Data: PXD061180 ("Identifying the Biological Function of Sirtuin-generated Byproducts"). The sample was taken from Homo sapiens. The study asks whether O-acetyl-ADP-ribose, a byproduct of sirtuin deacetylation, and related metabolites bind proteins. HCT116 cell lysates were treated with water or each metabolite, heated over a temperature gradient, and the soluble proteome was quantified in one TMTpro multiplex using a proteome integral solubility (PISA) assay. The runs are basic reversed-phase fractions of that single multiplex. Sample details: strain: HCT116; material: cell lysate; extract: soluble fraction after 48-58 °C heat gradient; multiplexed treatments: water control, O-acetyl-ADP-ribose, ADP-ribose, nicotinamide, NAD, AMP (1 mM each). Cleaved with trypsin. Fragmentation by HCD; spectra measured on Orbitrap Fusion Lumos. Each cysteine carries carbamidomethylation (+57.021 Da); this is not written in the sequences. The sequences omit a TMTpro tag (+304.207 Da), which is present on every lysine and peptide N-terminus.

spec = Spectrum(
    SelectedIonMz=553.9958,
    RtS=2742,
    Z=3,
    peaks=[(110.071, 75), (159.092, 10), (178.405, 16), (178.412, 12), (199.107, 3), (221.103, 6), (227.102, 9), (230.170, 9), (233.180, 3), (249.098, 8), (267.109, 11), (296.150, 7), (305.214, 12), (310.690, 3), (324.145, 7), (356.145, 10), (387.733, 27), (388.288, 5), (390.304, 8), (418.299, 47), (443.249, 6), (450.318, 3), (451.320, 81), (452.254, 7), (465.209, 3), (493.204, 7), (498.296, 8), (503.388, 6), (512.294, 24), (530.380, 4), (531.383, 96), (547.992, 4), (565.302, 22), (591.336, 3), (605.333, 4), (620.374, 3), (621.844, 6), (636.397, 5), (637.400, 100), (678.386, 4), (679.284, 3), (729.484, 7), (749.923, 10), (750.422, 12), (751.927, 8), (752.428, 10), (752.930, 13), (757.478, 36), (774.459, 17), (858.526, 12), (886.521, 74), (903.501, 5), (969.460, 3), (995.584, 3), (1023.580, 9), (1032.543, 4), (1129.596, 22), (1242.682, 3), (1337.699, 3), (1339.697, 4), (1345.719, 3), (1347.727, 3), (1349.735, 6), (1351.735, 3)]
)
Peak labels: 110.071 -> H immonium | 159.092 -> W immonium | 199.107 -> internal PE-28 | 227.102 -> internal PE | 249.098 -> internal EH-18 | 267.109 -> internal EH | 296.150 -> internal HW-28 | 305.214 -> whole tag | 310.690 -> y2-17^2 | 324.145 -> internal HW | 356.145 -> internal PEE | 387.733 -> y3^2 | 390.304 -> a1 | 418.299 -> b1 | 443.249 -> y4-18^2 | 451.320 -> y1 | 452.254 -> y4^2 | 493.204 -> internal PEEH | 503.388 -> a2 | 512.294 -> b6^2 | 531.383 -> b2 | 547.992 -> precursor-18^3 | 565.302 -> y6^2 | 605.333 -> b7^2 | 620.374 -> y2-17 | 621.844 -> y7^2 | 637.400 -> y2 | 679.284 -> internal PEEHW | 729.484 -> a4 | 757.478 -> b4 | 774.459 -> y3 | 858.526 -> a5 | 886.521 -> b5 | 903.501 -> y4 | 995.584 -> a6 | 1023.580 -> b6 | 1032.543 -> y5 | 1129.596 -> y6 | 1242.682 -> y7
Leading candidate: LLPEEHWK
Confidence: high, 99%
Modifications: only the fixed ones
Formula: C66[13C]14H124N14[15N]4O19
Monoisotopic mass: 1658.9641 Da
Mass error: +0.9 ppm
Bonds covered: 7 of 7
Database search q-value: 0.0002
Organism: Homo sapiens
Observed mass: 1658.966 Da
Residues the ladder does not order: none